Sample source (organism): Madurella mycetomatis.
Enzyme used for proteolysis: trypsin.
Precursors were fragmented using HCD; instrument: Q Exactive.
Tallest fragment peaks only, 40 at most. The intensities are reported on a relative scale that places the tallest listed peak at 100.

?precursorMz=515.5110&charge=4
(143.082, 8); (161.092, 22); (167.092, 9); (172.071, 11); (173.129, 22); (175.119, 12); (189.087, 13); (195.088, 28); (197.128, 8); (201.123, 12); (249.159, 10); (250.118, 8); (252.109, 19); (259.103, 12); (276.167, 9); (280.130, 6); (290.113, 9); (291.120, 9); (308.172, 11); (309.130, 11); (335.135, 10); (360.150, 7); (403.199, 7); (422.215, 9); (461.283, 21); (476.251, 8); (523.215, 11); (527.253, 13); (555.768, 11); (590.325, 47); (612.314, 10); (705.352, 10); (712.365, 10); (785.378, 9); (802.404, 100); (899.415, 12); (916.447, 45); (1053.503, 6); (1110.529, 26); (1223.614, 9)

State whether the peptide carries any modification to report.
No modification to report.

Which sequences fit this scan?
TSGNYITVIGHNPDEGKTR, probability 99%

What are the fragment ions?
161.092 (a2), 167.092 (internal GH-CO), 172.071 (internal GN), 173.129 (internal TV-CO), 175.119 (y1), 189.087 (b2), 195.088 (internal GH), 201.123 (internal TV), 252.109 (internal HN), 259.103 (internal SGN), 276.167 (y2), 308.172 (internal IGH), 309.130 (internal GHN), 335.135 (internal GNY), 360.150 (b4), 422.215 (internal IGHN), 461.283 (y4), 523.215 (b5), 527.253 (y9++), 555.768 (y10++), 590.325 (y5), 612.314 (y11++), 705.352 (y6), 712.365 (y13++), 785.378 (y7-NH3), 802.404 (y7), 899.415 (y8-NH3), 916.447 (y8), 1053.503 (y9), 1110.529 (y10), 1223.614 (y11)

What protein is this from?
Uncharacterized protein (MMYC01_202458, A0A175WC50), residues 129 to 147.